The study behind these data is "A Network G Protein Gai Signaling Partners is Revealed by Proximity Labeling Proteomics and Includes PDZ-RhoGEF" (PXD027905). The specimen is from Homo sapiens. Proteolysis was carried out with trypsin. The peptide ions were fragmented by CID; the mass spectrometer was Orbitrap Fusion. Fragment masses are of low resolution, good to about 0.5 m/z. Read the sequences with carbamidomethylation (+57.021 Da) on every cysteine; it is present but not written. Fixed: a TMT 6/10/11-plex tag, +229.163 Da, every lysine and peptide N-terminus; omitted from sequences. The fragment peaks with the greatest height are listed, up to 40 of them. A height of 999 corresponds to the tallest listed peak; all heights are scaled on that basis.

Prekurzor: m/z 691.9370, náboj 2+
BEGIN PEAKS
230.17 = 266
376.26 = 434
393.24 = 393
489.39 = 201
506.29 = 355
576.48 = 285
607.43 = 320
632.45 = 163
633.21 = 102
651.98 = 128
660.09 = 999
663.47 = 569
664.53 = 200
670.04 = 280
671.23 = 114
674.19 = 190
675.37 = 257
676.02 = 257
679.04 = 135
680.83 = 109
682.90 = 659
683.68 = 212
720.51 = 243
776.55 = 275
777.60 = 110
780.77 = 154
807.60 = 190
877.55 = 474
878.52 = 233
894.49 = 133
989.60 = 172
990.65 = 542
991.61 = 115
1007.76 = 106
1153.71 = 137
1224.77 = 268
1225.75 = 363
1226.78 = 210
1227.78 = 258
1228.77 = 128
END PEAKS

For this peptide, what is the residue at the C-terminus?
K, that is, lysine.

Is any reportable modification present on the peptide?
None to report.

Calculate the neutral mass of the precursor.
1381.859 Da, obtained as 2 × (m/z − 1.00728).

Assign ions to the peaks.
precursor-H2O^2+: 682.90
y4: 663.47
y7: 990.65
y6: 877.55
y1: 376.26
b1: 393.24
b2: 506.29
b3: 607.43
y3: 576.48
y5: 776.55
b4: 720.51
y6 isotope: 878.52
y2: 489.39
y4 isotope: 664.53
b5: 807.60
b7-H2O: 989.60
b6: 894.49
y7 isotope: 991.61
y5 isotope: 777.60
b7: 1007.76

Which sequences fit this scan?
YLTLSSIK (very high, 99%)